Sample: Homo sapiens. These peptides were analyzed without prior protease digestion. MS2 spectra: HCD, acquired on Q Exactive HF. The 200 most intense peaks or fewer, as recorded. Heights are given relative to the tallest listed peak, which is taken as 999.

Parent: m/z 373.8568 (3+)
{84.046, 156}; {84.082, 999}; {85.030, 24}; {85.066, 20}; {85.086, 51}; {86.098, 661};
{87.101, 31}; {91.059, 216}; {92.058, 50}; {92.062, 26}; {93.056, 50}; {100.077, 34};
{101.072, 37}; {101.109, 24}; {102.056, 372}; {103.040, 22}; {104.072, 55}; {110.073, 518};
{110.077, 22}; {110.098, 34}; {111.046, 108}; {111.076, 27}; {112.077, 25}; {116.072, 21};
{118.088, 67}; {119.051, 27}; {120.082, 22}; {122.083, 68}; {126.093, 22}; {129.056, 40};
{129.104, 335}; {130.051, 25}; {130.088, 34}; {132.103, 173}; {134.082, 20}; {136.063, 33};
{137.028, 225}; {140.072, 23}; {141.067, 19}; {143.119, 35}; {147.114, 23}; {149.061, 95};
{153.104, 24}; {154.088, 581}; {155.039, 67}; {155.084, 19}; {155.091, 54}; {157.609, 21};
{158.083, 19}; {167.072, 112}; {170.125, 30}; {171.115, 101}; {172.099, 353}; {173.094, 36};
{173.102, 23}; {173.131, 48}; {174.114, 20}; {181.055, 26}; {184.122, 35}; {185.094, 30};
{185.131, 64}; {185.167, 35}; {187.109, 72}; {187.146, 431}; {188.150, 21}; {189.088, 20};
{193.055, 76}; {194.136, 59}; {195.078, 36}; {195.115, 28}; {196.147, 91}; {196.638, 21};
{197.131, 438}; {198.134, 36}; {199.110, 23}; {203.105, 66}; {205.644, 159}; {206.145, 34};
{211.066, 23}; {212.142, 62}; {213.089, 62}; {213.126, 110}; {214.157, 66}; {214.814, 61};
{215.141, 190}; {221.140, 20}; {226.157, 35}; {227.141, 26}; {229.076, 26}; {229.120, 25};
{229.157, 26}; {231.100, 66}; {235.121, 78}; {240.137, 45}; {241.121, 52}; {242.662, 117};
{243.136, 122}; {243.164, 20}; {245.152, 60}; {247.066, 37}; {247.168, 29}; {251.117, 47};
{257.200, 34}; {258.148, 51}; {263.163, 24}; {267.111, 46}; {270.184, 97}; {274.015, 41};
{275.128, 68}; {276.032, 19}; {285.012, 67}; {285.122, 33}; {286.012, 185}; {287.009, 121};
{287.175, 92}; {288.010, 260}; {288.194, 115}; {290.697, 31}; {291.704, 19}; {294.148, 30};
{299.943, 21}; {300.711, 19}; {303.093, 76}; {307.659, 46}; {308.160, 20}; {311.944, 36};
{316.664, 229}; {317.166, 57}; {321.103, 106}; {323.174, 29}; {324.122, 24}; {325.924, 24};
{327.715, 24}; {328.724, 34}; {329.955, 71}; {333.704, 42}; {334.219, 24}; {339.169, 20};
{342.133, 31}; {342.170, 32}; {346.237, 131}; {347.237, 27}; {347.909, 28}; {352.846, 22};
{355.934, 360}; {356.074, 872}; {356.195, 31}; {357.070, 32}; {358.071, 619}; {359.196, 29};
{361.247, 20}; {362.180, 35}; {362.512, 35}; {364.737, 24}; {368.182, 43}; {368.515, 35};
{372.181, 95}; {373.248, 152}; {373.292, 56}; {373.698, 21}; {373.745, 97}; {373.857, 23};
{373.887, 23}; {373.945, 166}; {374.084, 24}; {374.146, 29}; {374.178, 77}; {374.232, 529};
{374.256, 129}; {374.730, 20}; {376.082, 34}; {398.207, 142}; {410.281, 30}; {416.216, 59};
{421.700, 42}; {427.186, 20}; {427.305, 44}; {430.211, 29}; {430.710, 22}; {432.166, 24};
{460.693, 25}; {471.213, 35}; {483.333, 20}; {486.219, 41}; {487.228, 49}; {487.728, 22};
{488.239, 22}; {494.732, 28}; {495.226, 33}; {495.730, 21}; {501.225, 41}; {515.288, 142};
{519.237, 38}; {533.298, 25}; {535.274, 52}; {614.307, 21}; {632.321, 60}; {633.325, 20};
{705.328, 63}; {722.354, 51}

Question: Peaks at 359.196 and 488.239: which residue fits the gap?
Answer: That is a gap of 129.043, so it matches glutamate (E) (residue mass 129.043).

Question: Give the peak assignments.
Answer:
132.103	y1 +L
398.207	y3 +HE
632.321	y5 +PH
316.664	y5^2
258.148	b2 +KE
359.196	b3 +T
488.239	b4 +E
722.354	b6 +PH
430.211	b7^2 +H
494.732	b8^2 +E
243.136	y2-H2O
614.307	y5-H2O
307.659	y5-H2O^2
372.181	y6-H2O^2
487.228	y8-H2O^2
240.137	b2-H2O
241.121	b2-NH3
342.170	b3-NH3
471.213	b4-NH3
705.328	b6-NH3
421.700	b7-NH3^2
486.219	b8-NH3^2
101.109	a1
368.182	parent-NH3^3
373.857	parent^3
84.046	imm E-H2O
84.082	imm K-NH3
86.098	imm L/I
102.056	imm E
110.073	imm H
85.086	imm K-NH3 iso1
87.101	imm L/I iso1
308.160	y5-H2O^2 iso1
317.166	y5^2 iso1
368.515	parent-NH3^3 iso1
430.710	b7^2 iso1
487.728	y8-H2O^2 iso1
495.226	b8^2 iso1
495.730	b8^2 iso2
633.325	y5 iso1

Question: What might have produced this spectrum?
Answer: KETEPHHEL
Certainty: 99%
Competing matches: none close

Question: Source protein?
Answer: Mitogen-activated protein kinase kinase kinase kinase 3 (MAP4K3, Q8IVH8), residues 344 to 352.

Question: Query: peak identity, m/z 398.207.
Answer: m/z 398.207, ion y3, the last 3 residues (HEL), charge 1+.